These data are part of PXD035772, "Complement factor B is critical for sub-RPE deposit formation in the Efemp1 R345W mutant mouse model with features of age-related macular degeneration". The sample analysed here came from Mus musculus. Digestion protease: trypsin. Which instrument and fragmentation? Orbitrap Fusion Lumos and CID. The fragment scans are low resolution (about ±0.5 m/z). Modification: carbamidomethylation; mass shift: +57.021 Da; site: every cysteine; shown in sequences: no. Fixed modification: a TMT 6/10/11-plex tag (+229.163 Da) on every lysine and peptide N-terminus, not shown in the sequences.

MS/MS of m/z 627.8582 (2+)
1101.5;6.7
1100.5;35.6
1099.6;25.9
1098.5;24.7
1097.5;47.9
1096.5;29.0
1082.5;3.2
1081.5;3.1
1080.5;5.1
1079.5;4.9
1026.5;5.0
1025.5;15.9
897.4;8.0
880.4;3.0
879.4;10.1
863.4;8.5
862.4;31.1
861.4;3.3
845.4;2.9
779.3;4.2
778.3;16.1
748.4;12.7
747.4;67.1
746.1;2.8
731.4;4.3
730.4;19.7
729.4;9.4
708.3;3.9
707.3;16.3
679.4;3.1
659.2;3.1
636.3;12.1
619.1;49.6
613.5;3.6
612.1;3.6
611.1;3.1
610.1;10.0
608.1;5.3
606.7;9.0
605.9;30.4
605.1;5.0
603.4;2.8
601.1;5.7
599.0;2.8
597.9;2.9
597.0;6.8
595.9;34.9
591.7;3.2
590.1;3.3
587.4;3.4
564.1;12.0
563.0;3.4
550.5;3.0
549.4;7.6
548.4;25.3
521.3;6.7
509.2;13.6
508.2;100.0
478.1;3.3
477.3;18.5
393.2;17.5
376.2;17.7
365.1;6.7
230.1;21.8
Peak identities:
376.2 → y1
393.2 → b1
477.3 → y2
478.1 → y2 iso1
508.2 → b2
509.2 → b2 iso1
548.4 → y3
549.4 → y3 iso1
619.1 → prec-H2O^2
636.3 → b3
679.4 → a4
707.3 → b4
708.3 → b4 iso1
729.4 → y5-H2O
730.4 → y5-NH3
731.4 → y5-NH3 iso1
747.4 → y5
748.4 → y5 iso1
778.3 → b5
779.3 → b5 iso1
845.4 → y6-NH3
861.4 → b6-H2O
862.4 → y6
863.4 → y6 iso1
879.4 → b6
880.4 → b6 iso1
Best match: YDQAATK
Certainty: 0.99
Mods: only the fixed ones; Molecular formula: C50[13C]8H93N11[15N]2O17; Theoretical neutral mass: 1253.7021 Da; Precursor mass error: -0.2 ppm; Residues the ladder does not order: none